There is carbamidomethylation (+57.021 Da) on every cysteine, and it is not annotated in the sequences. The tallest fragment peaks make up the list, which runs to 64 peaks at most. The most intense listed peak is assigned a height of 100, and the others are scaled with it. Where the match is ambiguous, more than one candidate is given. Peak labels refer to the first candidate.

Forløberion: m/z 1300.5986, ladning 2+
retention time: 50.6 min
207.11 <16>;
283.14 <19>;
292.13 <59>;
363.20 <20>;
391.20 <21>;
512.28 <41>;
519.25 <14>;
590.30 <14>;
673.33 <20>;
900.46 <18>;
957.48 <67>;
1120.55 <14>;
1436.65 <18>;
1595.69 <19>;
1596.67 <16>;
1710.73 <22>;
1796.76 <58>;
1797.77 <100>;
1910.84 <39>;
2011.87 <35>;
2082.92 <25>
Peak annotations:
512.28  y4
900.46  y7 +PYQ
957.48  y8 +G
1120.55  y9 +Y
1595.69  y13
1796.76  y15 +SN
292.13  b3 +SFG
391.20  b4 +V
519.25  b5 +Q
590.30  b6 +A
1797.77  b17
673.33  b7-H2O
207.11  a2
363.20  a4
Rank 1: SFGVQATISNCSNNYGPYQHVEK, confident
Modified residues: only the fixed ones | Precursor mass error: +2.5 ppm | Share of listed intensity explained: 73% | Protein match: dTDP-glucose 4,6-dehydratase (rfbB, A0AAD3X164)

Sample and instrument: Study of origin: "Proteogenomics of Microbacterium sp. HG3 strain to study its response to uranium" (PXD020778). Biological source: Microbacterium sp. Sample conditions: strain: HG3. Digestion: trypsin. Mass spectrometer: Q Exactive HF.